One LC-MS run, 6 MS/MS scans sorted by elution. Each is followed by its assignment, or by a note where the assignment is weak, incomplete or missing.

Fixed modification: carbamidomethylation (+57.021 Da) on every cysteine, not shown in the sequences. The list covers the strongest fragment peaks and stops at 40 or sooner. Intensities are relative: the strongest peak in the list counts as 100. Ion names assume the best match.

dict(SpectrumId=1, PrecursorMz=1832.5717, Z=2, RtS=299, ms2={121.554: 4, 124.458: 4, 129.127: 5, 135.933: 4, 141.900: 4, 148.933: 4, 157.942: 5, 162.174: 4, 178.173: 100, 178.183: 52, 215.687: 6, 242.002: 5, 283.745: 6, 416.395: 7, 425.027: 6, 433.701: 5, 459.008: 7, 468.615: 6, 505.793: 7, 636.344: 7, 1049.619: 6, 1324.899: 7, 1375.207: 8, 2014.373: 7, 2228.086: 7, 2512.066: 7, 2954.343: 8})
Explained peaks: no assignments
Shortlist: unassigned

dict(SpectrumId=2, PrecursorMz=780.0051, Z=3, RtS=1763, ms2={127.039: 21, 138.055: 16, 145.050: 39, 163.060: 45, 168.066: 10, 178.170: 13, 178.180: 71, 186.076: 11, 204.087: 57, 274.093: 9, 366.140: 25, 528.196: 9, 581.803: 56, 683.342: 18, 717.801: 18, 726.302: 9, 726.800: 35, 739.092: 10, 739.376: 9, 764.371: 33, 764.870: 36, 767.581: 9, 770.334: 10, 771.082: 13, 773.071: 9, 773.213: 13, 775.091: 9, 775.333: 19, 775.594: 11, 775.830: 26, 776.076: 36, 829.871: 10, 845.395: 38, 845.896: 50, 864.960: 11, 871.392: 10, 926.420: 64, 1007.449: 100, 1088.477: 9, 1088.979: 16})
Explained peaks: no assignments
Shortlist: unknown

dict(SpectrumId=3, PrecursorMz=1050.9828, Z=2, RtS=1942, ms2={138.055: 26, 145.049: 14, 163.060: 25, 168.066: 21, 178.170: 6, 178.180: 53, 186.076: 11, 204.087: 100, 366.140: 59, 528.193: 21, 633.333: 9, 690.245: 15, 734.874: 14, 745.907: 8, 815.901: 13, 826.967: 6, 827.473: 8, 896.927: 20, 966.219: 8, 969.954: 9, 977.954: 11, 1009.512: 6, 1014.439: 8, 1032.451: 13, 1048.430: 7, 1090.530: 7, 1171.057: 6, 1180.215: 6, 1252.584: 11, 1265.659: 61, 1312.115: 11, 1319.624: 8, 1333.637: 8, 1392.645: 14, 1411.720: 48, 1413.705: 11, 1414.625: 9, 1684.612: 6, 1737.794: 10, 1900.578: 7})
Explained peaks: no assignments
Shortlist: not identified

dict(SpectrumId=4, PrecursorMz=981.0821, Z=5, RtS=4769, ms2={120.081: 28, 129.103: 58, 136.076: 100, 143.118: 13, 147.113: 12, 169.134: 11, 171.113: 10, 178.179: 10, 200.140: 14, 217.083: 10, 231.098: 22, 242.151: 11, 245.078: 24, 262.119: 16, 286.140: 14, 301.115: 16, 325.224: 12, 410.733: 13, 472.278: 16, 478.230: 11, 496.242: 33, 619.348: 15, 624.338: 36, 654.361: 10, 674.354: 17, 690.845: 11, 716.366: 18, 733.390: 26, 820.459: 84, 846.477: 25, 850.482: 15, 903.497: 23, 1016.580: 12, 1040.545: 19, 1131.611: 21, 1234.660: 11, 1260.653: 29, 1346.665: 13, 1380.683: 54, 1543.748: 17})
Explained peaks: no assignments
Shortlist: unknown

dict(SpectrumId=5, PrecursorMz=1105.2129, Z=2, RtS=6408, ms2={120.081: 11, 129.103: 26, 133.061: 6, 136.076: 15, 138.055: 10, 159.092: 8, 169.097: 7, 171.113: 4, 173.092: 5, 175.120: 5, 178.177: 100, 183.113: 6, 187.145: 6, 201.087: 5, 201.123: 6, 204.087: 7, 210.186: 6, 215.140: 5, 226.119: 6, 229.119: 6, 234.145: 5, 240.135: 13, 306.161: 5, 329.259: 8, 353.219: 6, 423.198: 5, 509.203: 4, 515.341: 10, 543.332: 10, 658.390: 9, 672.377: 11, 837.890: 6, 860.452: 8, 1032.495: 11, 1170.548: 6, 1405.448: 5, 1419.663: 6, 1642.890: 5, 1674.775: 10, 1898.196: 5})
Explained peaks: no assignments
Shortlist: no peptide assigned

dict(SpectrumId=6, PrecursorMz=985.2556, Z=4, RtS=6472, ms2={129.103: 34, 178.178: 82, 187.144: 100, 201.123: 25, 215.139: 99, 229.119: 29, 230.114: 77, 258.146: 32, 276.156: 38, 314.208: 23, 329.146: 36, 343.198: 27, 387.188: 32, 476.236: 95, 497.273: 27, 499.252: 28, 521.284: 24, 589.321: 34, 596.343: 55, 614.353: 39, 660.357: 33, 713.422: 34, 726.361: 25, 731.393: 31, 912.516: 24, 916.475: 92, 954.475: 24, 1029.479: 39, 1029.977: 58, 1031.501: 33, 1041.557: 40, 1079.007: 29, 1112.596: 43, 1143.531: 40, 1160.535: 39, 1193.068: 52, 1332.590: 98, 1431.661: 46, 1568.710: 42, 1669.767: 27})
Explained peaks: no assignments
Shortlist: not identified

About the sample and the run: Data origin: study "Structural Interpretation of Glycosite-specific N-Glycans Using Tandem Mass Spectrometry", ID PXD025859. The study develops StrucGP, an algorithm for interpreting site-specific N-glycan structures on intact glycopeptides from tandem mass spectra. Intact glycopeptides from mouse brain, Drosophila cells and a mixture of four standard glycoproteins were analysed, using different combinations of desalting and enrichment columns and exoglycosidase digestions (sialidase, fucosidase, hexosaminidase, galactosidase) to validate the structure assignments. Sample details: organism: Mus musculus; material: brain; treatment: hexosaminidase. The digest was prepared with trypsin. Fragmentation: HCD; instrument: Orbitrap Fusion Lumos.